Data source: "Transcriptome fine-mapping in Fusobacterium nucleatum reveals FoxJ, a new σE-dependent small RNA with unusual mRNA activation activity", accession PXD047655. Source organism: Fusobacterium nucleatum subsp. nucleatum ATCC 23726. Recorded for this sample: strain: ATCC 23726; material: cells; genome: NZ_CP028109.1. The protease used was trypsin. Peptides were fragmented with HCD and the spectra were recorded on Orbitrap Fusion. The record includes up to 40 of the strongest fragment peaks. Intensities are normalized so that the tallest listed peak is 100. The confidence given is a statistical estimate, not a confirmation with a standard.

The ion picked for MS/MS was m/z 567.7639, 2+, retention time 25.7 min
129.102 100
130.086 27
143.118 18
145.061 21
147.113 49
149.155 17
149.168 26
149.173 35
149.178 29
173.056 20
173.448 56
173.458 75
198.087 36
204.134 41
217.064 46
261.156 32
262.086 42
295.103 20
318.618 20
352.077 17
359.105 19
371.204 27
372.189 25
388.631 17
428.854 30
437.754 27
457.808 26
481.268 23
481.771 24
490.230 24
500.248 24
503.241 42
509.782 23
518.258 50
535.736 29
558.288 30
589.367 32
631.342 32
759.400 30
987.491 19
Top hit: M(ox)NNQLEQNK
Estimated confidence: firm
Modified residues: oxidation on M1; Chemical formula: C44H75N15O18S; Calculated monoisotopic mass: 1133.5135 Da; Precursor mass error: -0.2 ppm; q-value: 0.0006; Species: Fusobacterium nucleatum; Precursor neutral mass: 1133.513 Da; Residues whose order the peaks leave open: E6-Q7
Annotated peaks:
y1-H2O 129.102
y4 518.258
y1 147.113
b2 262.086
b2-CH4SO 198.087
y5 631.342
y2 261.156
y6 759.400
y3-H2O 371.204
y1-NH3 130.086
y3-NH3 372.189
y4-H2O 500.248
b3-NH3 359.105
y8 987.491